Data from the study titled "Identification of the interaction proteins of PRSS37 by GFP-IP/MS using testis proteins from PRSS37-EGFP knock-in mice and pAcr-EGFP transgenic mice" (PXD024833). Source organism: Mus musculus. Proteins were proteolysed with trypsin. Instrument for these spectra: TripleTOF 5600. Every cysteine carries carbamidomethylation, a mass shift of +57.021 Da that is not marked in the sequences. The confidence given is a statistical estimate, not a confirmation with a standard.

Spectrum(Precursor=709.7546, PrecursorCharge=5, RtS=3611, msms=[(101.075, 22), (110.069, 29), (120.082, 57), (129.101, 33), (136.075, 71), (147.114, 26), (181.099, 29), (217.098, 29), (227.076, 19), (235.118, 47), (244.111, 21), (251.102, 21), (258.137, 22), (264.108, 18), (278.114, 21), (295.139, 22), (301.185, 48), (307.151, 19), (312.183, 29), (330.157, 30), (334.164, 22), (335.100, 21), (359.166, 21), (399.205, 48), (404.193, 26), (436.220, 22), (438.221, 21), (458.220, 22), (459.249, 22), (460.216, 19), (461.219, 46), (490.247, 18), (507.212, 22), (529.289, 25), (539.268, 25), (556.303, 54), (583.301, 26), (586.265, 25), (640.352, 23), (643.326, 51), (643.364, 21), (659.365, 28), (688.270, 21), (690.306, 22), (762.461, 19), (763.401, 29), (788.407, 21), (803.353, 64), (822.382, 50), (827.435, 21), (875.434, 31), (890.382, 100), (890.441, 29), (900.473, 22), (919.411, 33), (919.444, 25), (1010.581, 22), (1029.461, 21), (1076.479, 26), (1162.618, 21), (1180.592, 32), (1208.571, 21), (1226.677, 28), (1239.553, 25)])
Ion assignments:
  890.382 y7
  136.075 immonium Y
  803.353 y6
  120.082 immonium F
  556.303 y4
  643.326 y5
  217.098 a2
  312.183 y2
  110.069 immonium H
  1076.479 y9
  539.268 y4-NH3
  1239.553 y10
  640.352 b12++
  459.249 y3
  335.100 SCS internal
Interpretation: M(+15.99)PSSVPLRAPVQFTFSPHGGPVYSVSCSPFHR
Match confidence: probable
Alternative assignments: none
Formula: C160H238N44O44S2
Calculated mass: 3543.7180 Da
Matched intensity: 33%
Source protein: Cytoplasmic dynein 2 intermediate chain 2 (Dync2i2, Q5U4F6)
Residues: 375-406
Species: Mus musculus
Observed mass: 3543.737 Da
Stretches of unproven order: M1-Q12, F13-V22, S24-V25, H31-R32